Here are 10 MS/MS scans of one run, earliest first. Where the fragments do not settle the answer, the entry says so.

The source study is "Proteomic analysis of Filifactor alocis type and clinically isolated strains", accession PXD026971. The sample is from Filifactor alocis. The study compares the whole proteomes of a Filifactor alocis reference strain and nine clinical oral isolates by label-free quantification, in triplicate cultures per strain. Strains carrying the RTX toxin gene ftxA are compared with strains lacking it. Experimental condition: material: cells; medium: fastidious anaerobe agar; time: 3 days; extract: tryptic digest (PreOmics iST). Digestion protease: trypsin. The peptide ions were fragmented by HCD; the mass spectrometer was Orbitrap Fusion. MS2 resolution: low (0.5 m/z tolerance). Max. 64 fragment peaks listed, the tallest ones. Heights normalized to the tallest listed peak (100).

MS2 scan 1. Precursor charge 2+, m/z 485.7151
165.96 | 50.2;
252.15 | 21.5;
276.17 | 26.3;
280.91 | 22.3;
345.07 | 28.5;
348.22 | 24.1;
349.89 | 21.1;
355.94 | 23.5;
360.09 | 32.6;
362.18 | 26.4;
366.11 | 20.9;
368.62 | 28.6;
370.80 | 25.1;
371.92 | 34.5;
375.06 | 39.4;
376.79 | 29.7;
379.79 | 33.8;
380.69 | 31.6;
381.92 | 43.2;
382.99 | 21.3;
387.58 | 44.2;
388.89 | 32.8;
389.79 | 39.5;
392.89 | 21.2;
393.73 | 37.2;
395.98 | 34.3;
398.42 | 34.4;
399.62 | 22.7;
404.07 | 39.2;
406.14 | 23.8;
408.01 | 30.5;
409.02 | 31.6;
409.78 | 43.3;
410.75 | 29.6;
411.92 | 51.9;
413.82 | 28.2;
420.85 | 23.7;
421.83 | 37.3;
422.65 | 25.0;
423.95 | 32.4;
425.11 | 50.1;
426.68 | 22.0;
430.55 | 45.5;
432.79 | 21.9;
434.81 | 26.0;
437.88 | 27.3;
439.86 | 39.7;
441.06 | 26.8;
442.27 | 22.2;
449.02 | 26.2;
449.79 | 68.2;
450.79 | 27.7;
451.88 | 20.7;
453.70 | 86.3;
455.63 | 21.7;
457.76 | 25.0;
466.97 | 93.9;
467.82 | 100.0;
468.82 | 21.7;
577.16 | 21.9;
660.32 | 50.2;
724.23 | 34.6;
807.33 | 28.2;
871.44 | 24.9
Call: VM(ox)DM(ox)SVEK - tentative, 45%
Labelled peaks: 375.06: y3 | 724.23: y6 | 362.18: b3 | 276.17: y2 | 871.44: y7

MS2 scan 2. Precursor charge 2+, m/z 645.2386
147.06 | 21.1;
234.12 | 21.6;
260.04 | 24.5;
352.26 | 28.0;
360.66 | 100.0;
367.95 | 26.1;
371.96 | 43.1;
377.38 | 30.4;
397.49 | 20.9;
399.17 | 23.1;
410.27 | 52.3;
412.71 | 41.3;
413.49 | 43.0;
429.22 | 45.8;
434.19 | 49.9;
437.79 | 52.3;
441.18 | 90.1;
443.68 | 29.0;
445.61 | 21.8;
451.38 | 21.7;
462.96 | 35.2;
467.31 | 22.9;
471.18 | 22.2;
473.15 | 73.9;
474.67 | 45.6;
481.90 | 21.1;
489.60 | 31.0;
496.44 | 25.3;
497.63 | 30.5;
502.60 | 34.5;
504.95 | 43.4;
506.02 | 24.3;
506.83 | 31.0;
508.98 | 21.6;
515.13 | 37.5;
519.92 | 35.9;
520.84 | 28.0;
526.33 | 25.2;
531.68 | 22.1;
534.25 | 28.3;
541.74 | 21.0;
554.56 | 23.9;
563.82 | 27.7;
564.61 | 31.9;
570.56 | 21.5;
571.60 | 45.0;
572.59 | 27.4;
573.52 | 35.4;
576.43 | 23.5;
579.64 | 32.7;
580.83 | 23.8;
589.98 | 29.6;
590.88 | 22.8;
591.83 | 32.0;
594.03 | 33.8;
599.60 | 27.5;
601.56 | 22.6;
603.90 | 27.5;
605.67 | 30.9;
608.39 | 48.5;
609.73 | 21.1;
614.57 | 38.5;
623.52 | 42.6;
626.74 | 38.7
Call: not identified

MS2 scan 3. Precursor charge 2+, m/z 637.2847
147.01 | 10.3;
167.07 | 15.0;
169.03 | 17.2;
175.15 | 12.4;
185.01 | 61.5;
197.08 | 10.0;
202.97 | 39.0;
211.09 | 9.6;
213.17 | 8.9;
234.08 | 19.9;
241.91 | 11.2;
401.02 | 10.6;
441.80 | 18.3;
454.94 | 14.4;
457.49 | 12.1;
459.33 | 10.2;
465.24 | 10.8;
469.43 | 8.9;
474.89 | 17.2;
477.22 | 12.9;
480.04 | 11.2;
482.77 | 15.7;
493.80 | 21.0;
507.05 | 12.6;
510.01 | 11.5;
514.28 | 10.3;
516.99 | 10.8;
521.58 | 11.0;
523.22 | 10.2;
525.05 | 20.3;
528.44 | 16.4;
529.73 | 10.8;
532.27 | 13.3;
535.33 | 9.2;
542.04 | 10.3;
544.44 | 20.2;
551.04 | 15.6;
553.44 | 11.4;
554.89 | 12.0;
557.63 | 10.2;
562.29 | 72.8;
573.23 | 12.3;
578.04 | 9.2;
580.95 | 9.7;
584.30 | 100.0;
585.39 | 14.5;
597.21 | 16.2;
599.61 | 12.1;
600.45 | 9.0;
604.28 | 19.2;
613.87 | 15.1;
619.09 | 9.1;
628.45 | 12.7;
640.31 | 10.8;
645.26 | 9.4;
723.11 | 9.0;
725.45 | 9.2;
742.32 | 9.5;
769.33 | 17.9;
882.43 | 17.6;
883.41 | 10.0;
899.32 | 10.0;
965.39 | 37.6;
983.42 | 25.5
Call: none found

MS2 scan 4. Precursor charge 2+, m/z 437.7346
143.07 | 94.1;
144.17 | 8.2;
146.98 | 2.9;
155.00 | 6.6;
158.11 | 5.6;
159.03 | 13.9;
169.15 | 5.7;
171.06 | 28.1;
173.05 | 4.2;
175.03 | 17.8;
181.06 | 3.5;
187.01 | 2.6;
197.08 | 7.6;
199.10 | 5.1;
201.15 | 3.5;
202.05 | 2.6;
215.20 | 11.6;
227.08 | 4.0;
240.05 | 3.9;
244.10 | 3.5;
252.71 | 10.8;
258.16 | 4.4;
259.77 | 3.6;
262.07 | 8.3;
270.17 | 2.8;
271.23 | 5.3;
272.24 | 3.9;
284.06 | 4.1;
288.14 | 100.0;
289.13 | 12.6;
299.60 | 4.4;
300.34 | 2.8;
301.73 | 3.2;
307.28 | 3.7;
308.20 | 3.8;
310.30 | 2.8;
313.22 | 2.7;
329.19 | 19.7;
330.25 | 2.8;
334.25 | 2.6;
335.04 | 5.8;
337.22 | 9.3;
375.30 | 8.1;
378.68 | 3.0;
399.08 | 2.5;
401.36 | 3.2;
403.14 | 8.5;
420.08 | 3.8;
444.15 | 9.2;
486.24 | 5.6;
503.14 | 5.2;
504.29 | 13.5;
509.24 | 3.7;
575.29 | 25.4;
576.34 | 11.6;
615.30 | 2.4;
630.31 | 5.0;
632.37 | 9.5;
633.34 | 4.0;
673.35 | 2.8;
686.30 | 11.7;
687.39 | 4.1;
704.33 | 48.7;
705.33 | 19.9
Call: GIEATDIR - fairly confident, 95%
Chemical formula: C36H63N11O14; Calculated monoisotopic mass: 873.4556 Da; Source protein: HesB-like selenoprotein (HMPREF0389_00528, D6GSH0); Protein positions: 39-46
Labelled peaks: 288.14: y2 | 143.07: a2 | 704.33: y6 | 171.06: b2 | 575.29: y5 | 705.33: y6 isotope | 175.03: y1 | 504.29: y4 | 686.30: y6-18 | 576.34: y5 isotope | 252.71: y4^2+ | 444.15: a5 | 403.14: y3 | 486.24: y4-18 | 687.39: y6-18 isotope | 270.17: y2-18

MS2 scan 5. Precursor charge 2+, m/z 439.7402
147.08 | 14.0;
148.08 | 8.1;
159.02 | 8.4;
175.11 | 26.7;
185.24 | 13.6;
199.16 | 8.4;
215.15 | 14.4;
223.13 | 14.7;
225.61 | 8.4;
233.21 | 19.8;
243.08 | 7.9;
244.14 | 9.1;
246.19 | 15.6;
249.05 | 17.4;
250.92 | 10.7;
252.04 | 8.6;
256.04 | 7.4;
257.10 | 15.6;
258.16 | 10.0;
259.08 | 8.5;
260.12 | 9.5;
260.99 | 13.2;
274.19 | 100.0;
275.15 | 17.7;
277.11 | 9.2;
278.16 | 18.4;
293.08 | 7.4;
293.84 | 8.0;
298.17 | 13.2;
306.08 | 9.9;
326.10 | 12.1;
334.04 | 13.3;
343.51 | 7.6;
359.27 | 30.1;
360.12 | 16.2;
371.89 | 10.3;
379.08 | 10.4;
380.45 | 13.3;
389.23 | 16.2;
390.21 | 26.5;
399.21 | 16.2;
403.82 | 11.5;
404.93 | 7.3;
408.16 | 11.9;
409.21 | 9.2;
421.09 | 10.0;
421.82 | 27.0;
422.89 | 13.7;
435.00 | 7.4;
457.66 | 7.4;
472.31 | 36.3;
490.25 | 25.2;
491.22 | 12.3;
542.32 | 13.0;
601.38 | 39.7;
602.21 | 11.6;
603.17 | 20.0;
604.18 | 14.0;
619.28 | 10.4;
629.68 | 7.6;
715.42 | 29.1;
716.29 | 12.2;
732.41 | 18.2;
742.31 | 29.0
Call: YNELIAR - fairly confident, 95%
Chemical formula: C39H63N11O12; Calculated monoisotopic mass: 877.4658 Da; Source protein: Sensor histidine kinase NatK-like C-terminal domain-containing protein (HMPREF0389_01093, D6GQW7); Protein positions: 410-416
Labelled peaks: 601.38: y5 | 472.31: y4 | 359.27: y3 | 715.42: y6 | 175.11: y1 | 390.21: b3-17 | 278.16: b2 | 389.23: b3-18 | 246.19: y2 | 716.29: y6 isotope | 602.21: y5 isotope | 379.08: a3 | 260.12: b2-18

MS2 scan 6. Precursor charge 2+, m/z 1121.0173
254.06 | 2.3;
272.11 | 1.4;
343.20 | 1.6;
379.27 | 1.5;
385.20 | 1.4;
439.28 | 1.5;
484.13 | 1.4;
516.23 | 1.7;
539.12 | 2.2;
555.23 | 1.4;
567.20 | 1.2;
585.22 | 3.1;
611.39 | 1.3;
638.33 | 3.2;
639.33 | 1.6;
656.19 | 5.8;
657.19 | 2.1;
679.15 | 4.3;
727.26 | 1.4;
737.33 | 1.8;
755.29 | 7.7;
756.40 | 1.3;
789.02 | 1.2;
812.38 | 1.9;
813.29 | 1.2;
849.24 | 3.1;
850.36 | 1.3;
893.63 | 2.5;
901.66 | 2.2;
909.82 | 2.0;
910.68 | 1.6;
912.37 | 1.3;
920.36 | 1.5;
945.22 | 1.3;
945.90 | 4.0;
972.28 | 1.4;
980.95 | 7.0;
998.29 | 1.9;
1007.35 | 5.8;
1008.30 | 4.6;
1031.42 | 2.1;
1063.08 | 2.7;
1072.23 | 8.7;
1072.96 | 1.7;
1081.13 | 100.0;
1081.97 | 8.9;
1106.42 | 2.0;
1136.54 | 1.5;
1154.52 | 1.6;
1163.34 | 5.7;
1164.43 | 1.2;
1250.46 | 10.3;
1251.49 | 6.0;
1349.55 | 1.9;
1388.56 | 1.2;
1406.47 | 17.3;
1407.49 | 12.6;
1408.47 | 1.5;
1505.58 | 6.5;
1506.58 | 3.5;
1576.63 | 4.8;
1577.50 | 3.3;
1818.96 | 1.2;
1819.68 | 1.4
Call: none found

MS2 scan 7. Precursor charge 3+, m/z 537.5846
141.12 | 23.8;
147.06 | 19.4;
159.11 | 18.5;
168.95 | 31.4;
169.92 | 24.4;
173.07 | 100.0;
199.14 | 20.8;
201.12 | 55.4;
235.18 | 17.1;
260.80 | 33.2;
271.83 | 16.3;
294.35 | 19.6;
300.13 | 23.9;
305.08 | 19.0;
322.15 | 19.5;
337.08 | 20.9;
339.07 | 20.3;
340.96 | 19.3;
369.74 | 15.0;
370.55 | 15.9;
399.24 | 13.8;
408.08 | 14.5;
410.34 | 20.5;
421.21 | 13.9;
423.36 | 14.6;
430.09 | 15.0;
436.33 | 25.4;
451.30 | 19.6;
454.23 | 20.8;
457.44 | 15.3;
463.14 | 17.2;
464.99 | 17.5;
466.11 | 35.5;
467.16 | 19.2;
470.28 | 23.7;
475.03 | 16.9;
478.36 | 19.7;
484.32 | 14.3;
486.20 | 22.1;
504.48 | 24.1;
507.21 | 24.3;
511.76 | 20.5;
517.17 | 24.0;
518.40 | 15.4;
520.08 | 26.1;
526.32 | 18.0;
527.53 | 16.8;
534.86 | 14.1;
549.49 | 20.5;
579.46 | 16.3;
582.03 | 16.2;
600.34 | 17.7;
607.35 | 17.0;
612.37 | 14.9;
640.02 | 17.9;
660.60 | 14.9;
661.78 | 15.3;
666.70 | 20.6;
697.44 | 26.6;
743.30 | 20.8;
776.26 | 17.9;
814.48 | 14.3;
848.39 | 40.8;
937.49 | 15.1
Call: unidentified

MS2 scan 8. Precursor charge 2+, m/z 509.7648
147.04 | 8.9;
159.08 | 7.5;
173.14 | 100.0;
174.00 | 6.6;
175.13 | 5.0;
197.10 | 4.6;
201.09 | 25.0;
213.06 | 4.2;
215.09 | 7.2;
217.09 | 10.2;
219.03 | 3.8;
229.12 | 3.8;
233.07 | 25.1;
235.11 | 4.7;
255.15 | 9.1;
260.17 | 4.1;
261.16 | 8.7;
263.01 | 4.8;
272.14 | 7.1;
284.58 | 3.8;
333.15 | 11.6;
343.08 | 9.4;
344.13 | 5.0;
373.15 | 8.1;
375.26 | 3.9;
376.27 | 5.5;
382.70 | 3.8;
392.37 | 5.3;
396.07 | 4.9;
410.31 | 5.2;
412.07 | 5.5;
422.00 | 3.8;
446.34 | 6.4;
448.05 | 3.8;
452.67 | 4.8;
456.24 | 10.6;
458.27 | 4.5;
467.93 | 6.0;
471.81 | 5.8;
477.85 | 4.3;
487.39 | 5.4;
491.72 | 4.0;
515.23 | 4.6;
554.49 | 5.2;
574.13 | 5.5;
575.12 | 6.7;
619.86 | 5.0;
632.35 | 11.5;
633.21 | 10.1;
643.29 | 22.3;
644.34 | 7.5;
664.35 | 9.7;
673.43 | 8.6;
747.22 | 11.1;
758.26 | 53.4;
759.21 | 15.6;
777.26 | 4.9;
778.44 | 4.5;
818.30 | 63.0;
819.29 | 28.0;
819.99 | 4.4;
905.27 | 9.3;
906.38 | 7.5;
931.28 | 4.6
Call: SLADWIGEK - fairly confident, 90%
Chemical formula: C46H71N11O15; Calculated monoisotopic mass: 1017.5131 Da; Source protein: Cytosol non-specific dipeptidase (pepD, D6GPZ8); Protein positions: 361-369
Labelled peaks: 173.14: a2 | 818.30: y7 | 819.29: y7 isotope | 201.09: b2 | 333.15: y3 | 632.35: y5 | 747.22: y6 | 147.04: y1 | 159.08: imm W | 272.14: b3 | 446.34: y4

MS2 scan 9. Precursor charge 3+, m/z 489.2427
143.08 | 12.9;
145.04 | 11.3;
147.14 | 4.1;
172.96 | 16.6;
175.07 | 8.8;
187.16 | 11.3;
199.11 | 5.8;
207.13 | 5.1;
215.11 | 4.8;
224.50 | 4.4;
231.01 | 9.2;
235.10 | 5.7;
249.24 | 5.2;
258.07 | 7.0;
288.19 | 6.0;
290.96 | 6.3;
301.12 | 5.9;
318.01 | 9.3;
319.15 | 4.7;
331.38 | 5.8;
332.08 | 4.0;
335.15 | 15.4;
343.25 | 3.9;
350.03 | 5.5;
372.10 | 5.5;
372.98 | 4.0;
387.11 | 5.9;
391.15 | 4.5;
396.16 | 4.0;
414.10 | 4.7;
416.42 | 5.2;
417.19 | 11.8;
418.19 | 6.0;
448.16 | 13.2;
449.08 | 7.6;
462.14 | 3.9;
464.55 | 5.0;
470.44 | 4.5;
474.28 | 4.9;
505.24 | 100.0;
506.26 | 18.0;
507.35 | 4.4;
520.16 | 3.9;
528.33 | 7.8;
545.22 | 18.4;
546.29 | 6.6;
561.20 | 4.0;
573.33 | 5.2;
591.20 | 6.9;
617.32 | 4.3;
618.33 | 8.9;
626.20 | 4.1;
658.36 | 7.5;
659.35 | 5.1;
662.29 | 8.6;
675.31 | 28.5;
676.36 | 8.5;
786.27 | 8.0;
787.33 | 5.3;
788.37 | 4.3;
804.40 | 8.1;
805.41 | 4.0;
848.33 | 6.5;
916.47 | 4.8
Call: unassigned

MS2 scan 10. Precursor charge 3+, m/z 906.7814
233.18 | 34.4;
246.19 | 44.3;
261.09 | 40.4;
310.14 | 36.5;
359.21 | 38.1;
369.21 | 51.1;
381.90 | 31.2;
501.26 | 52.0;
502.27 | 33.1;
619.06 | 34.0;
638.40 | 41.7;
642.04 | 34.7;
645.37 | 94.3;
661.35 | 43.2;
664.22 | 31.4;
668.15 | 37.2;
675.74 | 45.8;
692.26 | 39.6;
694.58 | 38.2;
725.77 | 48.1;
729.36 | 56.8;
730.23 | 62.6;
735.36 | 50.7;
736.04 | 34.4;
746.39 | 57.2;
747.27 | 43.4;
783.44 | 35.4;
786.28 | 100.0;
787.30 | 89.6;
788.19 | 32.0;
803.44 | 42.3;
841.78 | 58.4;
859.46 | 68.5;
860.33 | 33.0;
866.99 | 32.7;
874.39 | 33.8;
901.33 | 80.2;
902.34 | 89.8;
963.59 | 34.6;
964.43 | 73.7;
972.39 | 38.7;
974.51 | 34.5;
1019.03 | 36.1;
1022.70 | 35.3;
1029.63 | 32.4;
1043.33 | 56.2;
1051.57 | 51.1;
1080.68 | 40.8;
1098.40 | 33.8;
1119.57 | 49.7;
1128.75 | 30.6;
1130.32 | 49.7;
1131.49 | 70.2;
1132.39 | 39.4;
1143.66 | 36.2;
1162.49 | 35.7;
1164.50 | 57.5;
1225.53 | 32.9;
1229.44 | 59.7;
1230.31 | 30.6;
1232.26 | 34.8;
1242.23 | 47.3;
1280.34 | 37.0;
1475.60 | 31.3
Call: unidentified